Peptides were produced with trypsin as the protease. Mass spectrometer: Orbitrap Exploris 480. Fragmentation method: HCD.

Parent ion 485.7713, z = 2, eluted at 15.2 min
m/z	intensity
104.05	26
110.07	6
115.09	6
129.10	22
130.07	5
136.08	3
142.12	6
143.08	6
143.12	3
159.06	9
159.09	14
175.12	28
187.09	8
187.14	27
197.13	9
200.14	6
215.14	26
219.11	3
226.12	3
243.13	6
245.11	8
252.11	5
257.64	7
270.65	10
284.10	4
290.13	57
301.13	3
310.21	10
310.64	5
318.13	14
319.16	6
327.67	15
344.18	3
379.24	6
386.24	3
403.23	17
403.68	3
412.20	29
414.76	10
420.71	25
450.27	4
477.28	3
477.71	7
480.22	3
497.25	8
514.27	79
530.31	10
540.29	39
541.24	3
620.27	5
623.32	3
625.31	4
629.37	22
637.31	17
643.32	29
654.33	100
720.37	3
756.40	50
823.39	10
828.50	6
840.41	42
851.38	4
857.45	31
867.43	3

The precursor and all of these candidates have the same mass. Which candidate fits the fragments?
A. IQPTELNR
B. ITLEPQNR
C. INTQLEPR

B = ITLEPQNR. In terms of matched b and y ions, the counts are 2 for A, 7 for B and 2 for C.

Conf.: very high
Annotation:
175.12  y1
187.14  a2
197.13  b2-H2O
215.14  b2
257.64  y4 2+
310.21  b3-H2O
344.18  TLE internal
420.71  y7-NH3 2+
497.25  y4-NH3
514.27  y4
625.31  y5-H2O
643.32  y5
756.40  y6
857.45  y7